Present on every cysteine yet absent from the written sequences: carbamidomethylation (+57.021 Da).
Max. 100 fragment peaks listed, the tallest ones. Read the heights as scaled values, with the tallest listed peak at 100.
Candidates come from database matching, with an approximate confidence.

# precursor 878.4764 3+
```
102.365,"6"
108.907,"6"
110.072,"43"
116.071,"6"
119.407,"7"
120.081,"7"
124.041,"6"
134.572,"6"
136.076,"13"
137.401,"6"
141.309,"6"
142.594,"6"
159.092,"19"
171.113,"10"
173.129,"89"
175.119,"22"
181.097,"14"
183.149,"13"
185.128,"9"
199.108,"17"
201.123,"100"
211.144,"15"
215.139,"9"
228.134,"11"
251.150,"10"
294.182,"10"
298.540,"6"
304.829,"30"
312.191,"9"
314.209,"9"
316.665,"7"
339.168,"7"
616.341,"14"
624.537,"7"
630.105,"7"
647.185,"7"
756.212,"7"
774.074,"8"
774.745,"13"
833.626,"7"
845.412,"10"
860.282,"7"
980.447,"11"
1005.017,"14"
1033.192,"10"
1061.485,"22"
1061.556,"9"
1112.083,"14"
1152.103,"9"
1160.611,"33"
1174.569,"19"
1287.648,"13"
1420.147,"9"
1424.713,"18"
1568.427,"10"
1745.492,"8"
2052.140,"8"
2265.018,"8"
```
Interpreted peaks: 175.119 -> y1, 616.341 -> y5, 845.412 -> y7, 1061.485 -> y9, 1174.569 -> y10, 1287.648 -> y11, 1424.713 -> y12, 1005.017 -> y18²⁺, 1061.556 -> y19²⁺, 1112.083 -> y20²⁺, 1160.611 -> y21²⁺, 774.074 -> y21³⁺, 201.123 -> b2, 314.209 -> b3, 1152.103 -> y21-NH3²⁺, 173.129 -> a2, 171.113 -> int. PT-CO, 181.097 -> int. PT-H2O, 183.149 -> int. LP-CO, 185.128 -> int. AI, 199.108 -> int. PT, 211.144 -> int. LP, 215.139 -> int. TL, 251.150 -> int. LH, 294.182 -> int. LPT-H2O, 312.191 -> int. LPT, 110.072 -> H immonium
Best match: SLLPTLSAIAELHLLSENDAEQLR 0.99
PTMs: none | Calculated monoisotopic mass: 2632.4072 Da | Matched intensity: 67% | Bond coverage: 12 of 23 | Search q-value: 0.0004 | Source protein: Bifunctional glutamine synthetase adenylyltransferase/adenylyl-removing enzyme (glnE, P30870) | Protein positions: 348-371 | Species: Escherichia coli | Observed mass: 2632.407 Da | Order not fixed by the main ion series: S1-L2, S7-L12, S16-E17, N18-D19, A20-L23

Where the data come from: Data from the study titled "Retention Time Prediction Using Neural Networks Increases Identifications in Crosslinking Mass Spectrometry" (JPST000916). Organism(s): Escherichia coli. Recorded for this sample: strain: K-12 BW25113; material: cell lysate (soluble high molecular weight proteome); treatment: crosslinked with disuccinimidyl suberate; extract: SEC fractions pooled, SCX and hSAX fractionation; fraction: SCX 18, hSAX 10. Enzyme used for proteolysis: trypsin. Spectra were acquired on Q Exactive.